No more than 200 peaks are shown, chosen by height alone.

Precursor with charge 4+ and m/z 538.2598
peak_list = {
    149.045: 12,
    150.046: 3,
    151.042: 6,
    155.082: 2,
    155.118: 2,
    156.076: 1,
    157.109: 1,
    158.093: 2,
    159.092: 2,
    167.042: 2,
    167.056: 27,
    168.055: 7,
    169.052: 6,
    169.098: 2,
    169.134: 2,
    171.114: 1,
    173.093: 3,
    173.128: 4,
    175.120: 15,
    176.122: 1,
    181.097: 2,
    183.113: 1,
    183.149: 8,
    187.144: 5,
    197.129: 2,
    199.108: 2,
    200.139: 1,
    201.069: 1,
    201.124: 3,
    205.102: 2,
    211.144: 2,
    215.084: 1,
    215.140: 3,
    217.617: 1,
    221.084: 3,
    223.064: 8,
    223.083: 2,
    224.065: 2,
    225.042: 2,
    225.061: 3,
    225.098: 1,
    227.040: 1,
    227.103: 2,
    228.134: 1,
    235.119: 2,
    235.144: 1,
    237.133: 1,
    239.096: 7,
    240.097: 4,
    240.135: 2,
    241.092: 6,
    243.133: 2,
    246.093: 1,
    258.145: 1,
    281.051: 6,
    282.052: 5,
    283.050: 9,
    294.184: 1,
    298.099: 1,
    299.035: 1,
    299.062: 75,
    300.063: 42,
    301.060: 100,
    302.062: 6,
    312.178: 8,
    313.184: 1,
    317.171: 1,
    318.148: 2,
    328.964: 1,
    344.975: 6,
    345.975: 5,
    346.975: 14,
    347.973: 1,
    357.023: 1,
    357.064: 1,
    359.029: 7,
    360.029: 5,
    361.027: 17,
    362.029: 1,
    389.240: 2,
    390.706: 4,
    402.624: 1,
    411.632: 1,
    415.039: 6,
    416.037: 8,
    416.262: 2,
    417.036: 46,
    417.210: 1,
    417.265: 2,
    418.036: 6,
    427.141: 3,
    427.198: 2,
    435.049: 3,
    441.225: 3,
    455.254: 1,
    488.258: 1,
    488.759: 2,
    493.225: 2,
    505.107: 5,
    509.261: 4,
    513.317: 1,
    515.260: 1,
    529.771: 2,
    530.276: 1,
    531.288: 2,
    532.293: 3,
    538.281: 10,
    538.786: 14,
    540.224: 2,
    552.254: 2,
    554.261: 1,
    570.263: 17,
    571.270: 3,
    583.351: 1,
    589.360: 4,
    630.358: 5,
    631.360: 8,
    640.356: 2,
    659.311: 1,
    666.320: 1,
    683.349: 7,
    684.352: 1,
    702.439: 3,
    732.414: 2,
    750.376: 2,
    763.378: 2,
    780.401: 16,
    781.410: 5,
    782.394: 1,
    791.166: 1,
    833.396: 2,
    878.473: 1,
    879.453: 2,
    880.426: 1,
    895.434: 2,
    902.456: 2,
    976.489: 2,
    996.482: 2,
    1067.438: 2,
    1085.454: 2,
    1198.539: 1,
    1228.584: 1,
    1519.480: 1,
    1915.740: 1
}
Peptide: ATLEC(cam)HPLTMTDPIEEHR - probable, 90%
Formula: C90H144N26O31S2
Calculated mass: 2148.9932 Da
Precursor mass error: +7.8 ppm
Share of listed intensity explained: 13%
Cleavages seen: 10 of 17
Protein match: Kinesin-like protein KIF2C (KIF2C, Q99661)
Location: 241-258
Protein's organism: Homo sapiens
Observed mass: 2149.010 Da
Fragment assignments: 175.120 -> y1 +R; 312.178 -> y2 +H; 441.225 -> y3 +E; 570.263 -> y4 +E; 683.349 -> y5 +I; 780.401 -> y6 +P; 390.706 -> y6++; 895.434 -> y7 +D; 996.482 -> y8 +T; 1228.584 -> y10 +TM; 173.093 -> b2 +AT; 659.311 -> b17+++; 157.109 -> y1-H2O; 158.093 -> y1-NH3; 552.254 -> y4-H2O; 666.320 -> y5-NH3; 763.378 -> y6-NH3; 155.082 -> b2-H2O; 176.122 -> y1 13C; 313.184 -> y2 13C; 571.270 -> y4 13C; 684.352 -> y5 13C; 781.410 -> y6 13C

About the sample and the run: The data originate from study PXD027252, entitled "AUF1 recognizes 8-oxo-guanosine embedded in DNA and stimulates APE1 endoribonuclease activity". Sample origin: Homo sapiens. The peptides result from digestion with trypsin. Which instrument and fragmentation? Q Exactive and HCD.